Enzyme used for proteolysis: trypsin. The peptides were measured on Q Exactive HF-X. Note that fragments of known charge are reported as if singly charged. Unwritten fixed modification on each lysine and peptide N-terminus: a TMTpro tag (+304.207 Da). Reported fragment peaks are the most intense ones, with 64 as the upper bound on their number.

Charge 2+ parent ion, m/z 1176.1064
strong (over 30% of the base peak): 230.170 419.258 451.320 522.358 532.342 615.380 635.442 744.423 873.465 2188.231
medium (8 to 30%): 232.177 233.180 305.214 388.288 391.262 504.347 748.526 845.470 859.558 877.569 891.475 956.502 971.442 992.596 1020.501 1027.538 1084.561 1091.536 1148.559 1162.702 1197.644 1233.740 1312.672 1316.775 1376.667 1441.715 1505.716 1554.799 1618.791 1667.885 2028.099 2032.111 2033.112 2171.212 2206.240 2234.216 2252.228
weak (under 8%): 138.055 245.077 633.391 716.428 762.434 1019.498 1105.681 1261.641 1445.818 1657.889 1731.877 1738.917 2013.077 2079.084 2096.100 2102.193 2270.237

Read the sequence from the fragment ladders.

From precursor m/z 1176.1064 and charge 2+, the neutral mass comes to 2350.198 Da.

y series read C-terminus first; origin at water plus a proton (19.018):
y1 451.320: +432.302 = K(+304.21)
y2 522.358: +71.038 = A
y3 635.442: +113.084 = L/I
y4 748.526: +113.084 = L/I
y5 877.569: +129.043 = E
y6 992.596: +115.027 = D
y7 1105.681: +113.085 = L/I
y8 1162.702: +57.021 = G
y9 1233.740: +71.038 = A
End of the y ladder to MH+: 1117.47 = a stretch that the mass alone does not identify

b fragments, read from the N-terminus, starting with one proton (1.007):
b1 419.258: +418.251 = N with the terminal +304.21
b2 532.342: +113.084 = L/I
b? 971.442: +439.100 = a stretch that the mass alone does not identify

The complement of y 1233.740 lies 147.03 from b 971.442: M(+15.99)

What the steps support is NL<439.100>M[Oxidation]AGLDELLAK; they leave the rest open. L = Leu or Ile.

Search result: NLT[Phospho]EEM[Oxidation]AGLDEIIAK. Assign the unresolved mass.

439.100 Da is T[Phospho]EE, whose residues add up to 439.099.
The peptide's calculated mass is 2350.199 Da.

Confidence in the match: 0.99
Annotation:
mz,ion
451.320,y1
522.358,y2
635.442,y3
748.526,y4
877.569,y5
992.596,y6
1105.681,y7
1162.702,y8
1233.740,y9
419.258,b1
532.342,b2
971.442,b5
859.558,y5-H2O
1316.775,y10-CH4SO
1445.818,y11-CH4SO
615.380,b3-H3PO4
744.423,b4-H3PO4
873.465,b5-H3PO4
1020.501,b6-H3PO4
1091.536,b7-H3PO4
1148.559,b8-H3PO4
1261.641,b9-H3PO4
1376.667,b10-H3PO4
1505.716,b11-H3PO4
1618.791,b12-H3PO4
1731.877,b13-H3PO4
391.262,a1
504.347,a2
245.077,int. DE
305.214,whole tag